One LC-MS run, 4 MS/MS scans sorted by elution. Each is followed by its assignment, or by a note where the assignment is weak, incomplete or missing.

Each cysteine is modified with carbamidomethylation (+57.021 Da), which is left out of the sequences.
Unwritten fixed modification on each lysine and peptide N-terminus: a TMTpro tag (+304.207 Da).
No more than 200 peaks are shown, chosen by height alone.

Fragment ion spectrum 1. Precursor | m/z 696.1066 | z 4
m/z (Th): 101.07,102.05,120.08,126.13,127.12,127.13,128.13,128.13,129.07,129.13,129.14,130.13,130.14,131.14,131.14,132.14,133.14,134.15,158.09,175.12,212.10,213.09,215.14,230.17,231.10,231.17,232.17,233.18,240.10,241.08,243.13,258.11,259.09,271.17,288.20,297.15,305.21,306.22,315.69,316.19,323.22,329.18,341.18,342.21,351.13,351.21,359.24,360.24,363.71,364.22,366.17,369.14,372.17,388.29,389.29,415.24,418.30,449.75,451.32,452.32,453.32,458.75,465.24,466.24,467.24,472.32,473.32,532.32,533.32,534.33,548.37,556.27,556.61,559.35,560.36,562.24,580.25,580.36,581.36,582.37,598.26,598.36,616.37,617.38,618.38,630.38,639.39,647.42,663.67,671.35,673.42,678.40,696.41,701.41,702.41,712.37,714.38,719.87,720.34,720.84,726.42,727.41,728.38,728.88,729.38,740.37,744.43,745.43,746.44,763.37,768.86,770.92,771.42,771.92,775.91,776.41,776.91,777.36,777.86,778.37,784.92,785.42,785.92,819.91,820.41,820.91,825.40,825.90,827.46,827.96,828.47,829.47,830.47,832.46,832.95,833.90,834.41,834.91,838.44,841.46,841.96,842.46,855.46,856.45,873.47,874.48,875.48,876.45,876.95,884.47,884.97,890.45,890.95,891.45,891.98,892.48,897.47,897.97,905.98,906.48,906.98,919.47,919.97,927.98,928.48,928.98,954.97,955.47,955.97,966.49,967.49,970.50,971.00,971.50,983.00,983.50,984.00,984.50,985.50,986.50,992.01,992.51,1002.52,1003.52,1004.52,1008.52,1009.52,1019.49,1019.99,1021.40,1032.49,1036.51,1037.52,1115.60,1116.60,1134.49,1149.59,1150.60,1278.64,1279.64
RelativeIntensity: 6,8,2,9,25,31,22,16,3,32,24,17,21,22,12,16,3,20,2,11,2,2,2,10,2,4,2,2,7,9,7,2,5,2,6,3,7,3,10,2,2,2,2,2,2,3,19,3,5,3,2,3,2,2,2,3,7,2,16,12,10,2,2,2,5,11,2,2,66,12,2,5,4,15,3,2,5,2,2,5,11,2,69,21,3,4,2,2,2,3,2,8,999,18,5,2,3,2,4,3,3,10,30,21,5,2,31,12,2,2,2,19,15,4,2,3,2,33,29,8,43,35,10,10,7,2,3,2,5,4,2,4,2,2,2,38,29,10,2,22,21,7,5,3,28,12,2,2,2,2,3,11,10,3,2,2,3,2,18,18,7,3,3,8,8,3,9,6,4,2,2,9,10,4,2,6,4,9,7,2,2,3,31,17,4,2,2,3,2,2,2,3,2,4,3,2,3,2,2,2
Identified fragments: 175.12 y1 +R; 288.20 y2 +L; 359.24 y3 +A; 472.32 y4 +I; 559.35 y5 +S; 616.37 y6 +G; 744.43 y7 +Q; 873.47 y8 +E; 1002.52 y9 +E; 1115.60 y10 +L; 418.30 b1 +L; 533.32 b2 +D; 630.38 b3 +P; 701.41 b4 +A; 829.47 b5 +Q; 720.34 b10++; 777.36 b11++ +N; 833.90 b12++ +L; 890.45 b13++ +L; 954.97 b14++ +E; 1019.49 b15++ +E; 158.09 y1-NH3; 271.17 y2-NH3; 342.21 y3-NH3; 598.36 y6-H2O; 726.42 y7-H2O; 727.41 y7-NH3; 363.71 y7-H2O++; 855.46 y8-H2O; 856.45 y8-NH3; 984.50 y9-H2O; 884.47 y16-H3PO4++; 927.98 y17-H3PO4++; 992.01 y18-H3PO4++; 1032.49 y18-NH3++; 671.35 b10-H3PO4++; 728.38 b11-H3PO4++; 768.86 b11-NH3++; 784.92 b12-H3PO4++; 825.40 b12-NH3++; 841.46 b13-H3PO4++; 905.98 b14-H3PO4++; 673.42 a4; 213.09 int. DP; 215.14 int. LE-CO; 231.10 int. EE-CO; 240.10 int. EQ-H2O; 241.08 int. EE-H2O; 243.13 int. LE; 258.11 int. EQ; 259.09 int. EE; 297.15 int. PAQ; 329.18 int. GSIA; 372.17 int. LEE; 101.07 imm. Q; 102.05 imm. E; 305.21 whole tag; 126.13 reporter ion; 127.12 reporter ion; 127.13 reporter ion; 128.13 reporter ion; 128.13 reporter ion; 129.13 reporter ion; 129.14 reporter ion; 130.13 reporter ion; 130.14 reporter ion; 131.14 reporter ion; 131.14 reporter ion; 132.14 reporter ion; 133.14 reporter ion; 134.15 reporter ion; 306.22 whole tag isotope; 360.24 y3 isotope; 364.22 y7-H2O++ isotope; 473.32 y4 isotope; 534.33 b2 isotope; 560.36 y5 isotope; 617.38 y6 isotope; 618.38 y6 2nd isotope; 702.41 b4 isotope; 720.84 b10++ isotope; 728.88 b11-H3PO4++ isotope; 729.38 b11-H3PO4++ 2nd isotope; 745.43 y7 isotope; 746.44 y7 2nd isotope; 777.86 b11++ isotope; 778.37 b11++ 2nd isotope; 785.42 b12-H3PO4++ isotope; 785.92 b12-H3PO4++ 2nd isotope; 825.90 b12-NH3++ isotope; 830.47 b5 isotope; 834.41 b12++ isotope; 834.91 b12++ 2nd isotope; 841.96 b13-H3PO4++ isotope; 842.46 b13-H3PO4++ 2nd isotope; 874.48 y8 isotope; 875.48 y8 2nd isotope; 884.97 y16-H3PO4++ isotope; 890.95 b13++ isotope; 891.45 b13++ 2nd isotope; 906.48 b14-H3PO4++ isotope; 906.98 b14-H3PO4++ 2nd isotope; 928.48 y17-H3PO4++ isotope; 928.98 y17-H3PO4++ 2nd isotope; 955.47 b14++ isotope; 955.97 b14++ 2nd isotope; 992.51 y18-H3PO4++ isotope; 1003.52 y9 isotope; 1004.52 y9 2nd isotope; 1019.99 b15++ isotope; 1116.60 y10 isotope
Possible peptides:
#1 LDPAQSAS[+79.9663]RENLLEEQGSIALR, more likely than not
#2 LDPAQS[+79.9663]ASRENLLEEQGSIALR, less likely

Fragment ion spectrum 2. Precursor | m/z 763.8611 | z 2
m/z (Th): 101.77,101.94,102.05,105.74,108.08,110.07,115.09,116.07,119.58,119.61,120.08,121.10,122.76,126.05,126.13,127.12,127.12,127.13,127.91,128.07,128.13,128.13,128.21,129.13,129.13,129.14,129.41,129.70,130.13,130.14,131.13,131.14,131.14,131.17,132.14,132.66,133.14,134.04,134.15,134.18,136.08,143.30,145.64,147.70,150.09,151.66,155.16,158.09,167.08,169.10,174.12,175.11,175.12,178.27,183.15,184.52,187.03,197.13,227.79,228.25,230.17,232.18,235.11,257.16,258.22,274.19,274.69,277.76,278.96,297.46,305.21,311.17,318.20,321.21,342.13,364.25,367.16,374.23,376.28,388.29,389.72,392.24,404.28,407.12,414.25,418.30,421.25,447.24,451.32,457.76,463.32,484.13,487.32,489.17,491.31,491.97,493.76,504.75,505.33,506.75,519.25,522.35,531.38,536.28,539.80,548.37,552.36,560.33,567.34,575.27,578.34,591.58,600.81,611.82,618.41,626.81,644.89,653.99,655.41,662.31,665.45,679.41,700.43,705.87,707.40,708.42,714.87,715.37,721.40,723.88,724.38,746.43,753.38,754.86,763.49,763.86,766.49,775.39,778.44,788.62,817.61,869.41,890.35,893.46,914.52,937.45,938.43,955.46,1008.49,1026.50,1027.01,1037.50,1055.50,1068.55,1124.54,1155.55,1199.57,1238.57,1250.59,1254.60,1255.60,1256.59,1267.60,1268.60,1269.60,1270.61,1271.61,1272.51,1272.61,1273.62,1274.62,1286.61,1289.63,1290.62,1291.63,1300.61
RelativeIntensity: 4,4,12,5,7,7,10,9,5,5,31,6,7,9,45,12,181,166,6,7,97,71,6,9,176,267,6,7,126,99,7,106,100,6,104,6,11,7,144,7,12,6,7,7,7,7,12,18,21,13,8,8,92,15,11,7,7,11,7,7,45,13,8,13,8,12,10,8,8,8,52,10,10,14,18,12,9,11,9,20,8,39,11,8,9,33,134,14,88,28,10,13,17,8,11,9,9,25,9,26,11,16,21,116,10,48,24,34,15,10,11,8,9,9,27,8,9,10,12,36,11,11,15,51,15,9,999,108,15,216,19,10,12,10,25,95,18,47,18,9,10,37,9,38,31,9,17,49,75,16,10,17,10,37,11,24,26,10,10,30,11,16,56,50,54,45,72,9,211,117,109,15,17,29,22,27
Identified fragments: 175.12 y1 +R; 274.19 y2 +V; 421.25 y3 +F; 536.28 y4 +D; 869.41 y7 +FAD; 392.24 b1 +S; 491.31 b2 +V; 158.09 y1-NH3; 257.16 y2-NH3; 519.25 y4-NH3; 938.43 y8-H3PO4; 1037.50 y9-H3PO4; 560.33 b3-H3PO4; 707.40 b4-H3PO4; 778.44 b5-H3PO4; 893.46 b6-H3PO4; 1008.49 b7-H3PO4; 1155.55 b8-H3PO4; 364.25 a1; 463.32 a2; 714.87 precursor-H3PO4++; 754.86 precursor-H2O++; 763.86 precursor++; 120.08 imm. F; 305.21 whole tag; 126.13 reporter ion; 127.12 reporter ion; 127.12 reporter ion; 127.13 reporter ion; 128.13 reporter ion; 128.13 reporter ion; 129.13 reporter ion; 129.13 reporter ion; 129.14 reporter ion; 130.13 reporter ion; 130.14 reporter ion; 131.13 reporter ion; 131.14 reporter ion; 131.14 reporter ion; 132.14 reporter ion; 133.14 reporter ion; 134.15 reporter ion; 715.37 precursor-H3PO4++ isotope
Possible peptides:
#1 SVS[+79.9663]FADDFVR, highly likely
Chemical formula: C59[13C]7H101N14[15N]2O23P
Matched intensity: 58%
Termini: one end was not made by the enzyme

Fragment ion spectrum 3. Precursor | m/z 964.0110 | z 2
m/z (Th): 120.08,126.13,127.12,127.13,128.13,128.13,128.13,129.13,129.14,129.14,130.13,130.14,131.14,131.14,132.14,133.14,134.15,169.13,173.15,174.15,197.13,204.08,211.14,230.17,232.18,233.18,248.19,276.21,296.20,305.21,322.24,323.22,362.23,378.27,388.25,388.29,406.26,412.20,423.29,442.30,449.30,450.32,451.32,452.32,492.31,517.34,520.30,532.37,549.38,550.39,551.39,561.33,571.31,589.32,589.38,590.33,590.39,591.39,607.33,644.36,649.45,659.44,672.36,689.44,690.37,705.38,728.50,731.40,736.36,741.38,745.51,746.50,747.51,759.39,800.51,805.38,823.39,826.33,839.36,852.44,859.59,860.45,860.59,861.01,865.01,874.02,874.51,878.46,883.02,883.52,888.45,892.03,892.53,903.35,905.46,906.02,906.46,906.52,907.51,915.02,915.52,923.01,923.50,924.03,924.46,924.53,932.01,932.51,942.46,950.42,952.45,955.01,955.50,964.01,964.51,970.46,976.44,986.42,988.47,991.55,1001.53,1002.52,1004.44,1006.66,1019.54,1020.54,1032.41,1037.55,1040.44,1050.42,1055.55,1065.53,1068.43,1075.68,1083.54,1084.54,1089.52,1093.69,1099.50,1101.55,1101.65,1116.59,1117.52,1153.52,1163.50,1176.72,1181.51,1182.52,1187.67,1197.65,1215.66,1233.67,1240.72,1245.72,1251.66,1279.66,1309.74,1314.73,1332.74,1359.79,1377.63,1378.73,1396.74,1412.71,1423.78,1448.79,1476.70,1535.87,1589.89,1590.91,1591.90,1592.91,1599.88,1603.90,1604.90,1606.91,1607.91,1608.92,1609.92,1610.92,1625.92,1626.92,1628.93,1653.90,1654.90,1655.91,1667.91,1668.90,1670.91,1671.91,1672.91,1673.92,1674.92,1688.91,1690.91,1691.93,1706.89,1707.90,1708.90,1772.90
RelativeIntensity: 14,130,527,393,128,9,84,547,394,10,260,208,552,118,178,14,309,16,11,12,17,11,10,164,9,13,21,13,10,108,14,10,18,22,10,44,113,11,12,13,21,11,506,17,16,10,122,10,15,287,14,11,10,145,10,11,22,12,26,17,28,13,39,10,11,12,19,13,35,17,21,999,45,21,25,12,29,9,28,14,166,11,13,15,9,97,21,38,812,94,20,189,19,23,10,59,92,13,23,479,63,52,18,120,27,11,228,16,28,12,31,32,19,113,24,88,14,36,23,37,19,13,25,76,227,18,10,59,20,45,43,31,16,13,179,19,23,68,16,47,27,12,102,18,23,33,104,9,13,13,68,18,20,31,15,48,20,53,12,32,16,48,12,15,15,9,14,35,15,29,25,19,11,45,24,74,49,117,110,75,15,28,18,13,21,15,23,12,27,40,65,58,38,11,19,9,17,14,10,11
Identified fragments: 451.32 y1 +K; 550.39 y2 +V; 649.45 y3 +V; 746.50 y4 +P; 859.59 y5 +L; 1006.66 y6 +F; 1093.69 y7 +S; 1240.72 y8 +M[+15.9949]; 406.26 b1 +T; 520.30 b2 +N; 1068.43 b6; 1181.51 b7 +L; 1377.63 b9 +PV; 1476.70 b10 +V; 532.37 y2-H2O; 728.50 y4-H2O; 1075.68 y7-H2O; 1176.72 y8-CH4SO; 1309.74 y9-H3PO4; 1423.78 y10-H3PO4; 589.32 b3-H3PO4; 736.36 b4-H3PO4; 823.39 b5-H3PO4; 903.35 b5-H2O; 970.46 b6-H3PO4; 1004.44 b6-CH4SO; 1050.42 b6-H2O; 1083.54 b7-H3PO4; 1117.52 b7-CH4SO; 1163.50 b7-H2O; 1279.66 b9-H3PO4; 1378.73 b10-H3PO4; 1412.71 b10-CH4SO; 378.27 a1; 492.31 a2; 1040.44 a6; 1153.52 a7; 915.02 precursor-H3PO4++; 932.01 precursor-CH4SO++; 955.01 precursor-H2O++; 964.01 precursor++; 169.13 int. PV-CO; 197.13 int. PV; 211.14 int. LP; 296.20 int. PVV; 120.08 imm. F; 305.21 whole tag; 126.13 reporter ion; 127.12 reporter ion; 127.13 reporter ion; 128.13 reporter ion; 128.13 reporter ion; 128.13 reporter ion; 129.13 reporter ion; 129.14 reporter ion; 129.14 reporter ion; 130.13 reporter ion; 130.14 reporter ion; 131.14 reporter ion; 131.14 reporter ion; 132.14 reporter ion; 133.14 reporter ion; 134.15 reporter ion; 452.32 y1 isotope; 551.39 y2 isotope; 590.33 b3-H3PO4 isotope; 747.51 y4 isotope; 860.59 y5 isotope; 915.52 precursor-H3PO4++ isotope; 932.51 precursor-CH4SO++ isotope; 955.50 precursor-H2O++ isotope; 964.51 precursor++ isotope; 1084.54 b7-H3PO4 isotope; 1182.52 b7 isotope
Possible peptides:
#1 TNS[+79.9663]M[+15.9949]SFLPVVK, almost certain
Chemical formula: C71[13C]14H142N15[15N]4O26PS
Matched intensity: 65%

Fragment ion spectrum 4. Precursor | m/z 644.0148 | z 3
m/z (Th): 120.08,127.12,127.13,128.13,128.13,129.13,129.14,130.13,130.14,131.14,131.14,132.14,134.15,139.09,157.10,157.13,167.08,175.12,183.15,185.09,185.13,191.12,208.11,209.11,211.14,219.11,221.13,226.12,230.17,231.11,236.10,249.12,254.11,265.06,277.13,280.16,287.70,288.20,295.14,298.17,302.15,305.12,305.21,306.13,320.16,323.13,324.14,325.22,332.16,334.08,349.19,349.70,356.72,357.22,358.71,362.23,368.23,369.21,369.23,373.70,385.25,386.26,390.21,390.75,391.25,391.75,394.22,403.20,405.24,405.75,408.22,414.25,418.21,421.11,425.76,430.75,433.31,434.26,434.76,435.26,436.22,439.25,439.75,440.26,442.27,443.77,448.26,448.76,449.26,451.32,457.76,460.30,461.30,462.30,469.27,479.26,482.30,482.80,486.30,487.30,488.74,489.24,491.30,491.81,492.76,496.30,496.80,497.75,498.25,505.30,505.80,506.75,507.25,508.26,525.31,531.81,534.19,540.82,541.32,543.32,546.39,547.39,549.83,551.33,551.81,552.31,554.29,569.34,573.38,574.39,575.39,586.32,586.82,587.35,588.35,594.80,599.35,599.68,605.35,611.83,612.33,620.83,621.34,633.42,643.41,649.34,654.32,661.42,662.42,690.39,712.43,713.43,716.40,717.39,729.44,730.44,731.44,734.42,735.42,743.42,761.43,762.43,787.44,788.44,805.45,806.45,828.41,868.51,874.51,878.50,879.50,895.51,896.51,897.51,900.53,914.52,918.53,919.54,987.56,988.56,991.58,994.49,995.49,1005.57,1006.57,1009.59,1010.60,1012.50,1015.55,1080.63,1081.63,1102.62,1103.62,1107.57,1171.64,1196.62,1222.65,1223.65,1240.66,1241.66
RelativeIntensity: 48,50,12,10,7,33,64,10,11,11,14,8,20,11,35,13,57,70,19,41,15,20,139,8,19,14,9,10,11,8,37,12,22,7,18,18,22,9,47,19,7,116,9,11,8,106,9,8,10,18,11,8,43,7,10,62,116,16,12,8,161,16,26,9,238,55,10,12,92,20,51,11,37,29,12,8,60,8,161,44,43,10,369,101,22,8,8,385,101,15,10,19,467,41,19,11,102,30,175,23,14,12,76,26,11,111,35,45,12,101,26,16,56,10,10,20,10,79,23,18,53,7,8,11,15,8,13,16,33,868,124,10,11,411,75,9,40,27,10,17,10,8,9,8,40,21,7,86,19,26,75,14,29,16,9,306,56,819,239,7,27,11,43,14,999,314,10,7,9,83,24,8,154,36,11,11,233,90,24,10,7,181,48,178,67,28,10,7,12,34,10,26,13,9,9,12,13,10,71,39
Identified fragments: 175.12 y1 +R; 385.25 y3 +PI; 486.30 y4 +T; 587.35 y5 +T; 734.42 y6 +F; 805.45 y7 +A; 918.53 y8 +L; 1005.57 y9 +S; 1102.62 y10 +P; 551.81 y10++; 362.23 b1 +G; 461.30 b2 +V; 574.39 b3 +L; 661.42 b4 +S; 828.41 b5 +S[+79.9663]; 1012.50 b7 +PS; 1196.62 b9 +LA; 368.23 y3-NH3; 469.27 y4-NH3; 569.34 y5-H2O; 716.40 y6-H2O; 717.39 y6-NH3; 358.71 y6-H2O++; 787.44 y7-H2O; 394.22 y7-H2O++; 900.53 y8-H2O; 987.56 y9-H2O; 1171.64 y11-H3PO4; 586.32 y11-H3PO4++; 730.44 b5-H3PO4; 914.52 b7-H3PO4; 994.49 b7-H2O; 1107.57 b8-H2O; 433.31 a2; 546.39 a3; 633.42 a4; 157.10 int. PS-CO; 157.13 int. LA-CO; 167.08 int. PS-H2O; 183.15 int. PI-CO; 185.09 int. PS; 185.13 int. LA; 191.12 int. AF-CO; 211.14 int. PI; 219.11 int. AF; 221.13 int. FT-CO; 231.11 int. FT-H2O; 249.12 int. FT; 265.06 int. S[+79.9663]P; 280.16 int. PSL-H2O; 298.17 int. PSL; 302.15 int. AFT-H2O; 320.16 int. AFT; 369.21 int. PSLA; 120.08 imm. F; 305.21 whole tag; 127.12 reporter ion; 127.13 reporter ion; 128.13 reporter ion; 128.13 reporter ion; 129.13 reporter ion; 129.14 reporter ion; 130.13 reporter ion; 130.14 reporter ion; 131.14 reporter ion; 131.14 reporter ion; 132.14 reporter ion; 134.15 reporter ion; 369.23 y3-NH3 isotope; 386.26 y3 isotope; 462.30 b2 isotope; 487.30 y4 isotope; 547.39 a3 isotope; 552.31 y10++ isotope; 575.39 b3 isotope; 586.82 y11-H3PO4++ isotope; 588.35 y5 isotope; 662.42 b4 isotope; 731.44 b5-H3PO4 isotope; 735.42 y6 isotope; 788.44 y7-H2O isotope; 806.45 y7 isotope; 919.54 y8 isotope; 988.56 y9-H2O isotope; 995.49 b7-H2O isotope; 1006.57 y9 isotope; 1103.62 y10 isotope
Possible peptides:
#1 GVLSS[+79.9663]PSLAFTTPIR, almost certain
Chemical formula: C78[13C]7H142N19[15N]2O27P
Matched intensity: 62%

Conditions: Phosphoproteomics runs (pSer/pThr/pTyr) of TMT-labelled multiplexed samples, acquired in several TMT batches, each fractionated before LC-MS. TMT-labelled peptides enriched for phosphopeptides (pS/pT/pY), fractionated, analysed by LC-MS with a 180 min gradient. Conditions of this sample: fraction: 6. The enzyme used for digestion was trypsin. Fragmentation used: HCD.